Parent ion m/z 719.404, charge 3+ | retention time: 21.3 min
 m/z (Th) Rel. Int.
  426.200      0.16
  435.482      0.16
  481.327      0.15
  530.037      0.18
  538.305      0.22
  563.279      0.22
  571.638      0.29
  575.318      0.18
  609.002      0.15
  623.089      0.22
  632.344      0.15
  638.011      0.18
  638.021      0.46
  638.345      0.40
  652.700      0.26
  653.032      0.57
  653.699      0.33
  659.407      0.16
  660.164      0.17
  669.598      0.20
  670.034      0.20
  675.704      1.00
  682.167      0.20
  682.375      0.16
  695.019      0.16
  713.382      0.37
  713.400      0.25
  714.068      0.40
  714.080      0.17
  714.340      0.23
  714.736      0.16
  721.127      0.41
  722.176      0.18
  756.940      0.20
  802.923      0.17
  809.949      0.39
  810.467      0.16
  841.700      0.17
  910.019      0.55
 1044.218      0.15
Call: SLHSIGKIGGAQNRNYSKLL
Est. probability: 0.60
Measured neutral mass: 2155.190 Da
Assignments:
m/z 809.949: y15++
m/z 910.019: y17++ +SI
m/z 652.700: y18+++ +H
m/z 538.305: b5
m/z 575.318: b12++
m/z 632.344: b13++ +N
m/z 713.400: prec-H2O+++
m/z 653.032: y18+++ isotope

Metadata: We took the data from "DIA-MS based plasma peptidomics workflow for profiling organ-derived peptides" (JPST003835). The material is from Mus musculus. Sample details: material: liver; extract: endogenous peptide extract. No protease was added before measurement. Run on timsTOF HT.